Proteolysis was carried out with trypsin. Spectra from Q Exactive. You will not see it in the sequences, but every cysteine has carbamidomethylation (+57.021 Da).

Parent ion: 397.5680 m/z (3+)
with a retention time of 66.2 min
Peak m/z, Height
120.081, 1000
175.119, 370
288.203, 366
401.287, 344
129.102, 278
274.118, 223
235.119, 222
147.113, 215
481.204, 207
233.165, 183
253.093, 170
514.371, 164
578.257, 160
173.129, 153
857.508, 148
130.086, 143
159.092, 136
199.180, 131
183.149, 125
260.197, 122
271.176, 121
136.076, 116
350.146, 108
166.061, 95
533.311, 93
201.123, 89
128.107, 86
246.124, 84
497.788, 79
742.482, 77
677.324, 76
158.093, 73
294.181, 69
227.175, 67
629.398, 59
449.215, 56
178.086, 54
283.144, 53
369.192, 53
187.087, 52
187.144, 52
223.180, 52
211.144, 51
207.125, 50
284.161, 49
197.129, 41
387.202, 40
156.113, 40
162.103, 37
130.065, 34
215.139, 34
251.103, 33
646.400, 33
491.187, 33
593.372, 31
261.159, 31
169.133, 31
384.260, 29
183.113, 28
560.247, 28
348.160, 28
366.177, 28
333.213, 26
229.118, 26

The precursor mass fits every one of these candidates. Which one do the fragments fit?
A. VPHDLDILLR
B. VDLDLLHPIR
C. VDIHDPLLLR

A, which is VPHDLDILLR. Matched b and y ions per candidate: 11 for A, 2 for B and 5 for C.

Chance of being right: 0.99
Fragment ions: y1 at 175.12, y2 at 288.20, y3 at 401.29, internal-HDLD at 481.20, y4 at 514.37, internal-PHDLD at 578.26, y7 at 857.51, y2-17 at 271.18, internal-PHD at 350.15, y8(2+) at 497.79, y6 at 742.48, b6 at 677.32, y1-17 at 158.09, y5 at 629.40, b4 at 449.22, b2 at 197.13, a2 at 169.13, y3-17 at 384.26, internal-HDL at 366.18